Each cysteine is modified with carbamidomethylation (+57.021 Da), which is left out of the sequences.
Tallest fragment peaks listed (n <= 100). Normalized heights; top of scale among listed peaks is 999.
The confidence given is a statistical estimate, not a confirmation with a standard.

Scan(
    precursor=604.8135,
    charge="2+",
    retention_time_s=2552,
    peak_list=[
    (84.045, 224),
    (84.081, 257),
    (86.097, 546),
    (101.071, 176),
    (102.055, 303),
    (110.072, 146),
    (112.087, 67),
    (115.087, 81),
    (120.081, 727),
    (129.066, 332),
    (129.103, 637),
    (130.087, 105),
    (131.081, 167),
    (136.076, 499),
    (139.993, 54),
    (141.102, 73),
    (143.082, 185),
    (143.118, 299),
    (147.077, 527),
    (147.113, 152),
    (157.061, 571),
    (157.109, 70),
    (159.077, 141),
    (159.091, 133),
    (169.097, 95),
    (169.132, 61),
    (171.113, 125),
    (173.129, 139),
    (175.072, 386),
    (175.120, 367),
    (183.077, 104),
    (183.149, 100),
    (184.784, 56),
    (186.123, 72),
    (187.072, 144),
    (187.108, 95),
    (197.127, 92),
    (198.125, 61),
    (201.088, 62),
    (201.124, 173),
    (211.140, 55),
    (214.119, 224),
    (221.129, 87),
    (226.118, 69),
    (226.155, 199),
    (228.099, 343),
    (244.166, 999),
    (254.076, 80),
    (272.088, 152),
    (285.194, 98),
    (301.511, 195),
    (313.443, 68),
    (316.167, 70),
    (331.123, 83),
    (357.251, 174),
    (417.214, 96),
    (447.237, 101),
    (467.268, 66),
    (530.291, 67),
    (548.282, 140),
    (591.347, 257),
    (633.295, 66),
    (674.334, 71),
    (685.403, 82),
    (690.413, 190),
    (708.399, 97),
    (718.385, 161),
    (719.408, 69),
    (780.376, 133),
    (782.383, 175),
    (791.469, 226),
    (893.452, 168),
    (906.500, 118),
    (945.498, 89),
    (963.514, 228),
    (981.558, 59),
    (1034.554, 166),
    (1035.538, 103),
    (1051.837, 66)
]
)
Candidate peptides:
- SSAGDTVSFLPK, very strong, 99%
Molecular formula: C53H85N13O19
Monoisotopic mass: 1207.6085 Da
Precursor mass error: +3.3 ppm
Intensity explained: 57%
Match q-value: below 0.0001
Observed mass: 1207.612 Da
Fragment assignments:
Imm-K-NH3 84.08
Imm-L/I 86.10
int. AG-CO 101.07
Imm-F 120.08
int. AG 129.07
y1-H2O 129.10
y1-NH3 130.09
int. SA-CO 131.08
a2 147.08
y1 147.11
b2-H2O 157.06
int. SA 159.08
int. VS-H2O 169.10
int. TV-CO 173.13
b2 175.07
int. VS 187.11
int. TV 201.12
y2-H2O 226.16
b3-H2O 228.10
y2 244.17
int. SAGD 331.12
y3 357.25
y5 591.35
y6 690.41
y7 791.47
y8 906.50
y9-H2O 945.50
y9 963.51
y10 1034.55

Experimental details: This sample is of Streptomyces peucetius subsp. caesius origin. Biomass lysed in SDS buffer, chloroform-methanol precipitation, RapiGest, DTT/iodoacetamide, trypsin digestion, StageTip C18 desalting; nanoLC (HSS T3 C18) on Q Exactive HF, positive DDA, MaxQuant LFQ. Digestion was done with trypsin. Setup: Q Exactive HF, HCD.